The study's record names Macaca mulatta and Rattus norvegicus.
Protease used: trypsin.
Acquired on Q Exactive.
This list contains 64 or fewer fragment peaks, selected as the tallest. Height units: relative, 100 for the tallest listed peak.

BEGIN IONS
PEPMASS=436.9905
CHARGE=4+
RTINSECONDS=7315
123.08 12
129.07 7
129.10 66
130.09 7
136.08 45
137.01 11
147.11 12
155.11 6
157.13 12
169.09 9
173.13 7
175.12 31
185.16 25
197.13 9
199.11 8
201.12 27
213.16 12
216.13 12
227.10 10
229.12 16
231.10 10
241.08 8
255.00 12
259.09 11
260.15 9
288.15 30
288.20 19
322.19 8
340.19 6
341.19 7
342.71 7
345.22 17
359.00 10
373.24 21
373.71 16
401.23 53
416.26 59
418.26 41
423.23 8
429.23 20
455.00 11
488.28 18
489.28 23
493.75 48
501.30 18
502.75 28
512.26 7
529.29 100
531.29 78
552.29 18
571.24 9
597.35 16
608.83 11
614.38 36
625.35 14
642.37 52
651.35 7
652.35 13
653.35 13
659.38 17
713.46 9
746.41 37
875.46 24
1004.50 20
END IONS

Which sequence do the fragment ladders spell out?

The precursor at m/z 436.9905, charge 4+, has a neutral mass of 1743.933 Da.

Start at 19.018 (water plus a proton) and follow the y series from the C-terminus:
y1 175.12: +156.10 = R
y2 288.20: +113.08 = L/I
y3 345.22: +57.02 = G
y4 416.26: +71.04 = A
y5 531.29: +115.03 = D
y6 659.38: +128.09 = K
y7 746.41: +87.03 = S
y8 875.46: +129.05 = E
y9 1004.50: +129.04 = E
Last y -> MH+ (whole peptide): 740.44 = residues not identified by this step

The b series is read from the N-terminus and starts from a proton (1.007):
b2 288.15: +287.14 = possibly M + R, or T + W (order not shown)
b3 401.23: +113.08 = L/I
b4 529.29: +128.06 = Q
b5 642.37: +113.08 = L/I

Joining the ladders at b 642.37 and y 1004.50: 99.08 = V

These steps get as far as <gap 287.14>LQLVEESKDAGLR, leaving the gaps open. I and L are not distinguished.

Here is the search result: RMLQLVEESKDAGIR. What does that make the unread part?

Gap 287.14 -> RM (287.142)
Calculated mass 1743.930 Da; observed 1743.933 Da.

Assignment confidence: 0.99
Marked peaks: 129.07 int(AG), 175.12 y1, 185.16 int(LV-CO), 201.12 int(VE-CO), 213.16 int(LV), 216.13 int(SK), 229.12 int(VE), 231.10 int(EE-CO), 241.08 int(EE-H2O), 259.09 int(EE), 260.15 a2, 288.15 b2, 288.20 y2, 345.22 y3, 373.24 a3, 373.71 y7++, 401.23 b3, 416.26 y4, 429.23 y8-H2O++, 493.75 y9-H2O++, 501.30 a4, 502.75 y9++, 512.26 b4-NH3, 529.29 b4, 531.29 y5, 552.29 y10++, 608.83 y11++, 614.38 a5, 625.35 b5-NH3, 642.37 b5, 659.38 y6, 746.41 y7, 875.46 y8, 1004.50 y9